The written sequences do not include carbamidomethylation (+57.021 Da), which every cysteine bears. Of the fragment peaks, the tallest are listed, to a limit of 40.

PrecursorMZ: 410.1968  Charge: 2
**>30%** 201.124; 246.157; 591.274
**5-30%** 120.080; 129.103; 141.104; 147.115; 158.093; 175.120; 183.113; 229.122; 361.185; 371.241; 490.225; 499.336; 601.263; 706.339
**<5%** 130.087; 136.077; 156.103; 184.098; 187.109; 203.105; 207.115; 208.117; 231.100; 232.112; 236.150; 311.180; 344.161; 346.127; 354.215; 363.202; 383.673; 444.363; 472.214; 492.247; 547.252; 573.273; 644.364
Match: DLTEDAR (99%)
Calculated monoisotopic mass: 818.3770 Da | Bonds covered: 5 of 6 | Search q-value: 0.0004 | Neutral mass: 818.379 Da
Annotated peaks: 158.093 = y1-NH3; 175.120 = y1; 201.124 = a2; 203.105 = int. TE-CO; 229.122 = b2; 231.100 = int. TE; 246.157 = y2; 344.161 = y3-NH3; 346.127 = int. TED; 361.185 = y3; 472.214 = y4-H2O; 490.225 = y4; 591.274 = y5

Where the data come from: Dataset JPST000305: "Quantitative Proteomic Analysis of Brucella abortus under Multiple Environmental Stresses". Source organism: Brucella abortus. Sample conditions: strain: 104-M; material: cells. Peptides were generated by digestion with trypsin. Run on Q Exactive.